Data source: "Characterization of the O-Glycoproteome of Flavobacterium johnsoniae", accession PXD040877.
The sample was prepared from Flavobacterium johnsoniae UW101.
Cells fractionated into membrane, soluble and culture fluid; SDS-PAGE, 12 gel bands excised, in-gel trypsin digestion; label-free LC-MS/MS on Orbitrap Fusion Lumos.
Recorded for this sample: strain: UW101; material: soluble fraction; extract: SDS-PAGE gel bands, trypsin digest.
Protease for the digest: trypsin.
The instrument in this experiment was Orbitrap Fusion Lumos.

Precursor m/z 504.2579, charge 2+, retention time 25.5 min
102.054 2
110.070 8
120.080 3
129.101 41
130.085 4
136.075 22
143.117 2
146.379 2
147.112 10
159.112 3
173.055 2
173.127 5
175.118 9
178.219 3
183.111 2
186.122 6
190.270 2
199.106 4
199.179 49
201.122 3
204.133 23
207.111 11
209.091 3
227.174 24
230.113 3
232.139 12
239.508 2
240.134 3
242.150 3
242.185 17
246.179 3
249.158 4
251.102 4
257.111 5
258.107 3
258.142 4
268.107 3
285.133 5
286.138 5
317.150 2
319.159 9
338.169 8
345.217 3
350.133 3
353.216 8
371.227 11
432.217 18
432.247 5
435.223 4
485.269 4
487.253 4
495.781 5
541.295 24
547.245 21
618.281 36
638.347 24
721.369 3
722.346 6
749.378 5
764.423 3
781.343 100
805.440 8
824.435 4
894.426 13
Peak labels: 175.12 [y1 +R], 232.14 [y2 +G], 432.22 [y4 +AE], 547.25 [y5 +D], 618.28 [y6 +A], 781.34 [y7 +Y], 894.43 [y8 +L], 227.17 [b2 +IL], 199.18 [a2], 258.11 [ADA internal], 350.13 [YAD internal], 102.05 [imm. E], 136.08 [imm. Y]
Peptide matches:
#1 ILYADAEGR (confident, 99%)
Modifications: none; Mass error: -7.1 ppm; Matched intensity: 48%; Bonds covered: 7 of 8; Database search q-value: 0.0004; Protein's organism: Flavobacterium johnsoniae; Precursor neutral mass: 1006.501 Da; Order not shown by the fragments: A6-E7